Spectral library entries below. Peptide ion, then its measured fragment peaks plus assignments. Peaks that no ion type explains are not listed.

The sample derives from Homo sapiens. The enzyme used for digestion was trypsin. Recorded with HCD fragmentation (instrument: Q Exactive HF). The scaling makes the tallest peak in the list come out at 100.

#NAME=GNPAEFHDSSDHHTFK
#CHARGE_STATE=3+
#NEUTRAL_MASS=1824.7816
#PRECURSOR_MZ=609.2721
|MZ|int (%)|Ion|
|:-:|:-:|:-:|
|129.102|100|y1-H2O|
|130.087|31|y1-NH3|
|147.113|49|y1|
|155.045|53|b2-NH3|
|172.072|44|b2|
|252.099|13|b3-NH3|
|294.182|22|y2|
|298.140|35|int. PAE|
|323.136|12|b4-NH3|
|395.231|31|y3|
|532.291|24|y4|
|552.247|50|y14^3|
|582.266|13|int. PAEFH|
|596.758|11|y10-H2O^2|
|605.765|27|y10^2|
|669.349|38|y5|
|679.303|23|y11^2|
|734.813|17|y12-H2O^2|
|743.824|24|y12^2|
|770.334|16|y13-H2O^2|
|779.335|36|y13^2|
|818.858|22|y14-H2O^2|
|827.869|50|y14^2|
|871.397|12|y7|
|958.439|24|y8|
|1055.456|13|y9-H2O|
|1073.466|32|y9|
|1210.534|21|y10|
ID confidence: firm

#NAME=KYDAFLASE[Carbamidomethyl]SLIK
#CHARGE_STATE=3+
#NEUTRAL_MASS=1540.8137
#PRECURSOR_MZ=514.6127
|MZ|int (%)|Ion|
|:-:|:-:|:-:|
|120.081|85|immonium F|
|129.102|47|y1-H2O|
|130.087|33|y1-NH3|
|136.076|25|immonium Y|
|147.113|68|y1|
|260.198|22|y2|
|292.166|10|b2|
|334.140|11|int. DAF|
|343.124|11|int. SE[Carbamidomethyl]S-H2O|
|350.135|11|int. YDA|
|361.134|11|int. SE[Carbamidomethyl]S|
|373.281|12|y3|
|407.192|10|b3|
|460.313|18|y4|
|478.234|22|b4|
|597.302|29|a5|
|607.285|12|b5-H2O|
|625.297|100|b5|
|646.373|20|y5|
|710.389|14|a6|
|733.410|84|y6|
|738.380|38|b6|
|786.433|19|y7-H2O|
|804.447|91|y7|
|809.427|10|b7|
ID confidence: good

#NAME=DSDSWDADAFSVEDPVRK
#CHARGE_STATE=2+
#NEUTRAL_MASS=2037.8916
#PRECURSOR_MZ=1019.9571
|MZ|int (%)|Ion|
|:-:|:-:|:-:|
|147.113|13|y1|
|159.091|18|immonium W|
|203.066|11|b2|
|258.109|18|int. ADA|
|274.119|9|int. SW|
|318.094|10|b3|
|387.114|14|b4-H2O|
|405.124|22|b4|
|499.336|100|y4|
|563.208|9|a5|
|573.189|16|b5-H2O|
|591.198|9|b5|
|614.366|18|y5|
|688.219|10|b6-H2O|
|706.226|13|b6|
|743.411|18|y6|
|759.253|9|b7-H2O|
|842.476|20|y7|
|861.407|10|y15^2|
|929.504|47|y8|
|963.329|11|b9|
|1011.442|9|parent-NH3^2|
|1076.573|41|y9|
|1147.612|41|y10|
|1262.635|45|y11|
|1333.689|40|y12|
|1448.711|48|y13|
|1634.792|10|y14|
ID confidence: firm